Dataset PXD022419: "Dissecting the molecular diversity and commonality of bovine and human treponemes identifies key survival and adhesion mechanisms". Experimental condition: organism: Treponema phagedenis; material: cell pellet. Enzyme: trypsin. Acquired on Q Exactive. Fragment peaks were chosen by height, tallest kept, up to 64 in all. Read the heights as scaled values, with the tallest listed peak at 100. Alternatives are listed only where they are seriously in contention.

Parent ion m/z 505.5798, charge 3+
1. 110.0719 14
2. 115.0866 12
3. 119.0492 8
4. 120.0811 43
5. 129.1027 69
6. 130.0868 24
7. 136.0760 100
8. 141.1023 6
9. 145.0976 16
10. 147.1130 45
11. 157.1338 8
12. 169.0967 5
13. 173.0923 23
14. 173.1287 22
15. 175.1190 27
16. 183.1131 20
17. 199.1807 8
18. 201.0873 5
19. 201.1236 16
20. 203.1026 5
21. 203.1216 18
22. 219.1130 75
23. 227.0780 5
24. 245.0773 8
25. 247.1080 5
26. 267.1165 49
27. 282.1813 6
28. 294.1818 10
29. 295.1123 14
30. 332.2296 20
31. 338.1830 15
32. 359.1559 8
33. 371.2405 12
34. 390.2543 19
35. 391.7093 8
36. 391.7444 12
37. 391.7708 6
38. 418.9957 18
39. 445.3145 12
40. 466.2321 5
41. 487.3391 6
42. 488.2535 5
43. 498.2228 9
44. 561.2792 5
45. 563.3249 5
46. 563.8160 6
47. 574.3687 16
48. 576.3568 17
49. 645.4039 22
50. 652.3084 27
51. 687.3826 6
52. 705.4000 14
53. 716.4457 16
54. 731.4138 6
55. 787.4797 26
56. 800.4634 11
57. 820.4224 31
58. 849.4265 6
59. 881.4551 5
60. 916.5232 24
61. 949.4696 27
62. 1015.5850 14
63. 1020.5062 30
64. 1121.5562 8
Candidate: YMVTAEDEMLK[Carbamidomethyl]K - fairly high
Modifications: carbamidomethylation on K11 | Formula: C65H107N15O22S2 | Monoisotopic mass: 1513.7157 Da | Share of listed intensity explained: 42% | Backbone bonds with an ion: 10 of 11 | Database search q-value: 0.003 | Precursor neutral mass: 1513.718 Da
Peak identities: 147.1130 y(1), 332.2296 y(2), 445.3145 y(3), 576.3568 y(4), 705.4000 y(5), 820.4224 y(6), 949.4696 y(7), 1020.5062 y(8), 1121.5562 y(9), 561.2792 y(9)²⁺, 295.1123 b(2), 129.1027 y(1)-H2O, 130.0868 y(1)-NH3, 687.3826 y(5)-H2O, 466.2321 y(7)-H2O²⁺, 267.1165 a(2), 136.0760 Y immonium